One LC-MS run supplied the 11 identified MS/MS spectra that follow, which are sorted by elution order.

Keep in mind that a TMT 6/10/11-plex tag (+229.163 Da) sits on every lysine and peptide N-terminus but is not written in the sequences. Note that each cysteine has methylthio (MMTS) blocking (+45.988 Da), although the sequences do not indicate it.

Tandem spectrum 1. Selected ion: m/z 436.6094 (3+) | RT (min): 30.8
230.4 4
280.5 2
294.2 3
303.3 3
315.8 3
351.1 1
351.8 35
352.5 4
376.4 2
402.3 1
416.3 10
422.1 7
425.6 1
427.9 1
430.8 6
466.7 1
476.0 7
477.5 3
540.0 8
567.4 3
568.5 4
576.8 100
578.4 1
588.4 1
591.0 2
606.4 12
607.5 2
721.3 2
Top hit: FVNIQTK (0.90)
Fragment matches:
376.4: y1
477.5: y2
303.3: y3++
352.5: b4++
416.3: b5++
430.8: precursor-H2O+++

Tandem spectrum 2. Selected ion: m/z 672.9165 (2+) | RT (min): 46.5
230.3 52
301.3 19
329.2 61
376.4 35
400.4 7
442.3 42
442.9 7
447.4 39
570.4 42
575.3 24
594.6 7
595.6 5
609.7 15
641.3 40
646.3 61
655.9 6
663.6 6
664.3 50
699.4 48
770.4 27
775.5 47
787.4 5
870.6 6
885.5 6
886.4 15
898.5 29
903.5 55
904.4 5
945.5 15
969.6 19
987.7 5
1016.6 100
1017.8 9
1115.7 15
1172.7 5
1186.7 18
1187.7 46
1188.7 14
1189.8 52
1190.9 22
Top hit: VIQEAQAK (0.99)
Fragment matches:
376.4: y1
447.4: y2
575.3: y3
646.3: y4
775.5: y5
903.5: y6
1016.6: y7
329.2: b1
442.3: b2
570.4: b3
699.4: b4
770.4: b5
898.5: b6
969.6: b7
885.5: y6-H2O
886.4: y6-NH3
301.3: a1
870.6: a6
664.3: precursor-H2O++
904.4: y6 13C
1017.8: y7 13C

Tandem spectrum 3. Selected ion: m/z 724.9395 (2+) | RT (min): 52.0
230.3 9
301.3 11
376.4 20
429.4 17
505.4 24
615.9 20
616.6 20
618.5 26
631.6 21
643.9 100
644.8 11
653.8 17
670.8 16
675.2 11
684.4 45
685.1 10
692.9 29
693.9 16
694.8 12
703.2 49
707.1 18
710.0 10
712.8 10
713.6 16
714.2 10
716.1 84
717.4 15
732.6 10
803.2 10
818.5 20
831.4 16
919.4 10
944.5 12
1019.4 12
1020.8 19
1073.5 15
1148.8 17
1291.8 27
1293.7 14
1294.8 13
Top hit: AQTTTVLEK (0.99)
Fragment matches:
376.4: y1
505.4: y2
618.5: y3
717.4: y4
818.5: y5
919.4: y6
1020.8: y7
1148.8: y8
301.3: b1
429.4: b2
631.6: b4
732.6: b5
944.5: b7
716.1: precursor-H2O++

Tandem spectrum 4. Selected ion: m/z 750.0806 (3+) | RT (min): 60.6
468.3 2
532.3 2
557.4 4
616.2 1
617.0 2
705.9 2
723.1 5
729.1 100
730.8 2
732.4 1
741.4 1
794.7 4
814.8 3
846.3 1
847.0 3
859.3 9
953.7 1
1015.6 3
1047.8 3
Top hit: LVDKSTELNEEPLM[Oxidation]R (0.90)
Fragment matches:
532.3: y4
557.4: b3
794.7: b10++
859.3: b11++

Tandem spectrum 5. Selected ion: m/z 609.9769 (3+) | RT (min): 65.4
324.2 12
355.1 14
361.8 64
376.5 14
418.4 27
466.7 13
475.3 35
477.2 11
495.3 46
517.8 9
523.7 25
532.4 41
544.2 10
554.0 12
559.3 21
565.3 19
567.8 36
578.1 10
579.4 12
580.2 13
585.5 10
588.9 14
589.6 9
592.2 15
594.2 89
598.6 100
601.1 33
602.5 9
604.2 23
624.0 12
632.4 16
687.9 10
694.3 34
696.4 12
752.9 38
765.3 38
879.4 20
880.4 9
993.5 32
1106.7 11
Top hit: QHLNLNNAEQLCR (0.99)
Fragment matches:
324.2: y2
565.3: y4
694.3: y5
765.3: y6
879.4: y7
993.5: y8
554.0: y9++
495.3: b2
361.8: b4++
418.4: b5++
475.3: b6++
532.4: b7++
567.8: b8++
632.4: b9++
696.4: b10++
752.9: b11++
477.2: b2-H2O
559.3: b8-NH3++ or b8-H2O++
604.2: precursor-H2O+++
880.4: y7 13C

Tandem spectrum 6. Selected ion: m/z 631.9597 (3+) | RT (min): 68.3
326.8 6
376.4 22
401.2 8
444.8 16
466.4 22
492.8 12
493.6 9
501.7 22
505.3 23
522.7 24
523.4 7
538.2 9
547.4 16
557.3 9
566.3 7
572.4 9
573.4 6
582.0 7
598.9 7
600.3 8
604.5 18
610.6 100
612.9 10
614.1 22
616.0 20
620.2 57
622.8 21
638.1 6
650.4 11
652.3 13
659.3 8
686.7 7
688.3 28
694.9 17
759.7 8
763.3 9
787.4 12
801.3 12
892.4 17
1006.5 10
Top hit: TAVCIENSCM[Oxidation]EK (0.99)
Fragment matches:
376.4: y1
505.3: y2
652.3: y3
326.8: y3++
801.3: y4
401.2: y4++
444.8: y5++
501.7: y6++
566.3: y7++
622.8: y8++
650.4: b4
763.3: b5
892.4: b6
1006.5: b7
547.4: b8++
759.7: b11++
557.3: y7-H2O++
612.9: b9-H2O++

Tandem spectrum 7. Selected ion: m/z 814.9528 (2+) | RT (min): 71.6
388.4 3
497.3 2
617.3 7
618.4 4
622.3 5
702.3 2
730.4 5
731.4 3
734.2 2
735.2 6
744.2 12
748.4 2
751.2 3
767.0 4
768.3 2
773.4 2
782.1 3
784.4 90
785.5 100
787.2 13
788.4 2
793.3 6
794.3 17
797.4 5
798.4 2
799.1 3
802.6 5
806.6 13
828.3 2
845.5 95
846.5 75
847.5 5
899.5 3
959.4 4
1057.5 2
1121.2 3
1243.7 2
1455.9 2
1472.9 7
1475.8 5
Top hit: GTTQIDPNWVIR (0.90)
Fragment matches:
784.4: y6
899.5: y7
388.4: b2
617.3: b4
730.4: b5
845.5: b6

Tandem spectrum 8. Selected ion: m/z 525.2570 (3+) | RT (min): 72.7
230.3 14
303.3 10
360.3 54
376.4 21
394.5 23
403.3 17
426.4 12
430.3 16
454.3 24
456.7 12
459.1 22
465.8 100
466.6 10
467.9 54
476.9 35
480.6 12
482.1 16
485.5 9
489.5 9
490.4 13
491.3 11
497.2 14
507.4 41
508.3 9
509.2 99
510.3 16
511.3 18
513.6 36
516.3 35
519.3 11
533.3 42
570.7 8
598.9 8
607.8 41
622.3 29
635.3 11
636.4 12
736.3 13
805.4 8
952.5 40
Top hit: YIETSELCGGAR (0.99)
Fragment matches:
303.3: y3
360.3: y4
509.2: y5
622.3: y6
376.4: y7++
635.3: b3
736.3: b4
952.5: b6
476.9: b6++
533.3: b7++
607.8: b8++
636.4: b9++
805.4: b5-H2O
467.9: b6-H2O++
598.9: b8-H2O++
519.3: precursor-H2O+++
510.3: y5 13C

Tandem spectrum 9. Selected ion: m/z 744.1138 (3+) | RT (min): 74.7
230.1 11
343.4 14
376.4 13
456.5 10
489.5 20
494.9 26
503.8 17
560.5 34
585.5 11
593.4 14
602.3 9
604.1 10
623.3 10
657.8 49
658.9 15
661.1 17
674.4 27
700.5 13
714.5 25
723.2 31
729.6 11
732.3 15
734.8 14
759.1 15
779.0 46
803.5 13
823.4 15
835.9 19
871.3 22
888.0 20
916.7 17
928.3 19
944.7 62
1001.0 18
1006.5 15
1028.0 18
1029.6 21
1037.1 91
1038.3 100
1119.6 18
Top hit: ILEENKELENALK (0.99)
Fragment matches:
376.4: y1
489.5: y2
560.5: y3
674.4: y4
803.5: y5
916.7: y6
759.1: y9++
888.0: y11++
944.7: y12++
343.4: b1
456.5: b2
585.5: b3
714.5: b4
593.4: b6++
657.8: b7++
779.0: b9++
928.3: b12++

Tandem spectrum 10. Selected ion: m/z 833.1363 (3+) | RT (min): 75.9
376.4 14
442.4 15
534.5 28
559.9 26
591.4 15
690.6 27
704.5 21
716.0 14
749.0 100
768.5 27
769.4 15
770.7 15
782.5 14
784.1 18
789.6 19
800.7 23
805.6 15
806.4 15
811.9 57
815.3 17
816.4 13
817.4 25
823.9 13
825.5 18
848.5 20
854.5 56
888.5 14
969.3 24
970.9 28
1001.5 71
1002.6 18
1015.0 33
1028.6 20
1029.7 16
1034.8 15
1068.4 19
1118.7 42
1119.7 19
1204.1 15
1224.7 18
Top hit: TGALSTGALPPLAPEGDSVASK (0.90)
Fragment matches:
376.4: y1
534.5: y3
1118.7: y9
559.9: y9++
749.0: y13++
805.6: y14++
817.4: b7
888.5: b8
1001.5: b9
690.6: b13++
1002.6: b9 13C
1119.7: y9 13C

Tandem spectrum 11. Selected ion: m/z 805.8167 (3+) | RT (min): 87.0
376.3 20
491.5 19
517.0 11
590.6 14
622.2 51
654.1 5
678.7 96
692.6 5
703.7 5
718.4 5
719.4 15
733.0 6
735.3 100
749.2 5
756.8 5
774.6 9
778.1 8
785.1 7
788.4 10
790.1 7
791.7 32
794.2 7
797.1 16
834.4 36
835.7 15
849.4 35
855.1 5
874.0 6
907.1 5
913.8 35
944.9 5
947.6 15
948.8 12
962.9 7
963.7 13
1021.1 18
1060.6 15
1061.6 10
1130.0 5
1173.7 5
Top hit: TKTENPLILIDEVDK (0.99)
Fragment matches:
376.3: y1
491.5: y2
590.6: y3
719.4: y4
834.4: y5
947.6: y6
1060.6: y7
1173.7: y8
692.6: y10++
517.0: b5++
622.2: b7++
678.7: b8++
735.3: b9++
791.7: b10++
849.4: b11++
913.8: b12++
1021.1: b14++
1061.6: y7 13C

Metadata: organism=Homo sapiens. The sample was digested using trypsin. How were the spectra acquired? On Orbitrap Fusion Lumos, using CID. Fragment masses are of low resolution, good to about 0.5 m/z.